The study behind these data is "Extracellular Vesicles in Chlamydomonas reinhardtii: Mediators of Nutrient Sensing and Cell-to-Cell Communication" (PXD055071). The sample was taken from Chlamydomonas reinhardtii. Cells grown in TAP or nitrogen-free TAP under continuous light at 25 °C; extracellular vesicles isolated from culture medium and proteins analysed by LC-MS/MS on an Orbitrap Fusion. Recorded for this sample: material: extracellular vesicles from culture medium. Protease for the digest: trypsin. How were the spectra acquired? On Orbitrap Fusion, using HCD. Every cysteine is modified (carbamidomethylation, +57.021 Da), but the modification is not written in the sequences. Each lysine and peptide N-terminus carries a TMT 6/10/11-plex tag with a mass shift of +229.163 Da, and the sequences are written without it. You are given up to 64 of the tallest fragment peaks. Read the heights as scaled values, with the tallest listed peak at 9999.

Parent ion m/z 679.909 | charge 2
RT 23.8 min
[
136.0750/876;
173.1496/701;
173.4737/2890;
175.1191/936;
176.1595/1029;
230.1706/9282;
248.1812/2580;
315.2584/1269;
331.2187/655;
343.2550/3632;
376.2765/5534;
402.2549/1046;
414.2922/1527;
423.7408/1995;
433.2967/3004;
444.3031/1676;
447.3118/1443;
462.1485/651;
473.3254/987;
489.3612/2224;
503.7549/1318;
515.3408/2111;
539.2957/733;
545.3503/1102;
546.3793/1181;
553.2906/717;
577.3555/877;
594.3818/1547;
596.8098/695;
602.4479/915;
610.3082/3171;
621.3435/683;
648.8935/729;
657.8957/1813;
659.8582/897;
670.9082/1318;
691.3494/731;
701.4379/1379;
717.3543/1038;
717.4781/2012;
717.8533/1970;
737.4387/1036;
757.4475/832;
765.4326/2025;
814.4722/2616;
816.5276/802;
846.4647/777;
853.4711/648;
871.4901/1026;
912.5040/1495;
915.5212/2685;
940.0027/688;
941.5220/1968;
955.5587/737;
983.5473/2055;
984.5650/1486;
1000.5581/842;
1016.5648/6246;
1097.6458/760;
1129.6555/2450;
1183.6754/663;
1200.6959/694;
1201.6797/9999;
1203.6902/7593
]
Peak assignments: 376.2765 y1 +K, 447.3118 y2 +A, 594.3818 y3 +F, 757.4475 y4 +Y, 814.4722 y5 +G, 915.5212 y6 +T, 1016.5648 y7 +T, 343.2550 b1 +L, 444.3031 b2 +T, 545.3503 b3 +T, 765.4326 b5 +GY, 912.5040 b6 +F, 983.5473 b7 +A, 577.3555 y3-NH3, 315.2584 a1, 737.4387 a5, 670.9082 precursor-H2O++, 136.0750 imm. Y, 230.1706 whole tag
First choice: LTTGYFAK
ID confidence: 0.99
Modified residues: only the fixed ones | Molecular formula: C59[13C]8H105N11[15N]2O16 | Theoretical neutral mass: 1357.8011 Da | Bonds covered: 7 of 7 | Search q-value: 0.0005 | Protein: Hydroxyproline-rich cell wall protein (CHLRE_16g693601v5, A0A2K3CSD6) | Organism: Chlamydomonas reinhardtii | Order not fixed by the main ion series: none